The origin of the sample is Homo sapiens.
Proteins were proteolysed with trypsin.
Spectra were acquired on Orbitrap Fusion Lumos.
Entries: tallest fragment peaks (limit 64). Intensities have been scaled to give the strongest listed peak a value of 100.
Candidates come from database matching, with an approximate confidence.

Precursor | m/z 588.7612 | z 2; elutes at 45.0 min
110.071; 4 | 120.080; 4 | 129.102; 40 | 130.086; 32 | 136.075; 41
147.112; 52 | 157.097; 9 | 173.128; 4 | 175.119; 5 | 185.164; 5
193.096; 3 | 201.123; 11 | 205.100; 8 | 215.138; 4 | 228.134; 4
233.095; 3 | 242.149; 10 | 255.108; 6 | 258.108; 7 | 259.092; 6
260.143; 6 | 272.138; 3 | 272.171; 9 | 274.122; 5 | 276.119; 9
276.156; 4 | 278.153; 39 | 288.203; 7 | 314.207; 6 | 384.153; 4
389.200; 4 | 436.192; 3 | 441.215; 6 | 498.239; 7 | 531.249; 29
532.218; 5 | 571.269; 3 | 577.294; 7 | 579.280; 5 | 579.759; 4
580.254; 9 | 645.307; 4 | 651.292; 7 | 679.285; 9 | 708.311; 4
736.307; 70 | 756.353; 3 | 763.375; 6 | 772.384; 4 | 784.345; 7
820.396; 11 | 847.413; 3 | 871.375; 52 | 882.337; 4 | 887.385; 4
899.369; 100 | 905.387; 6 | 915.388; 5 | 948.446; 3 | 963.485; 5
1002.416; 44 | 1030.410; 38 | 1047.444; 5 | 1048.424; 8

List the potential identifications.
DREMFGYMK - 99%

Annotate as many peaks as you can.
| m/z | ion |
|---|---|
| 147.112 | y1 |
| 278.153 | y2 |
| 441.215 | y3 |
| 498.239 | y4 |
| 645.307 | y5 |
| 905.387 | y7 |
| 531.249 | y8^2 |
| 272.138 | b2 |
| 532.218 | b4 |
| 679.285 | b5 |
| 736.307 | b6 |
| 899.369 | b7 |
| 1030.410 | b8 |
| 129.102 | y1-H2O |
| 130.086 | y1-NH3 |
| 260.143 | y2-H2O |
| 887.385 | y7-H2O |
| 255.108 | b2-NH3 |
| 384.153 | b3-NH3 |
| 882.337 | b7-NH3 |
| 651.292 | a5 |
| 708.311 | a6 |
| 871.375 | a7 |
| 1002.416 | a8 |
| 579.759 | p-H2O^2 |
| 580.254 | p-NH3^2 |
| 120.080 | imm F |
| 136.075 | imm Y |

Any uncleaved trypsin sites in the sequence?
1; cleavage was missed after R2.

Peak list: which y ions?
y1, y2, y3, y4, y5, y7 and y8.

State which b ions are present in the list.
b2, b4, b5, b6, b7 and b8.

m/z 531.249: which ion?
m/z 531.249 represents y8^2, namely the last 8 residues (REMFGYMK), charge 2+.